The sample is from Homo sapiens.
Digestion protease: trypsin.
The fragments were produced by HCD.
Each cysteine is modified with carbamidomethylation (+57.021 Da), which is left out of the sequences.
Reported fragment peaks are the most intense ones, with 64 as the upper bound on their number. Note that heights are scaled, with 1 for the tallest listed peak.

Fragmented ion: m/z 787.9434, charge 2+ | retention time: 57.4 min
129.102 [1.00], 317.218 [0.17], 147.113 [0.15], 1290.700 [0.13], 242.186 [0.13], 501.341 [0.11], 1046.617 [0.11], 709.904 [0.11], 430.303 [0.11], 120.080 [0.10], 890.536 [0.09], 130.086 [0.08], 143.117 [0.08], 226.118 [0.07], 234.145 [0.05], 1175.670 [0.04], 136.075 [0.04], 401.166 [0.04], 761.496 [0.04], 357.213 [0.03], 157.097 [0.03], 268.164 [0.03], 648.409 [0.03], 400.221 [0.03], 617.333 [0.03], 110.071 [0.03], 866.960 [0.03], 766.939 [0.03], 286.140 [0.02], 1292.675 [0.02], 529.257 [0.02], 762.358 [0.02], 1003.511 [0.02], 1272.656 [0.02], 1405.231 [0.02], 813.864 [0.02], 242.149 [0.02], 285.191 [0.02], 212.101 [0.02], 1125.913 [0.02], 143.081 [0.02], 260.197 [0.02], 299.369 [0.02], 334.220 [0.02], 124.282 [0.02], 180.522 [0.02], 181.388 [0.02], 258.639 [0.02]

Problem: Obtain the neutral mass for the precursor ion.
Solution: Taking the proton mass 1.00728 off the m/z and then multiplying by 2 gives 1573.872 Da.

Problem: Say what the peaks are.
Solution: 147.113 is y1, 260.197 is y2, 317.218 is y3, 430.303 is y4, 501.341 is y5, 648.409 is y6, 761.496 is y7, 890.536 is y8, 1046.617 is y10, 1175.670 is y11, 1290.700 is y12, 709.904 is y13²⁺, 157.097 is b1, 285.191 is b2, 400.221 is b3, 529.257 is b4, 130.086 is y1-NH3, 242.186 is y2-H2O, 268.164 is b2-NH3, 129.102 is a1, 242.149 is internal-AIG, 286.140 is internal-EGV, 401.166 is internal-DEGV, 120.080 is Imm-F

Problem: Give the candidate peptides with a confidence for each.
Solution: [+43.0058]-LKDEGVELFAIGIK
Estimated probability: 99%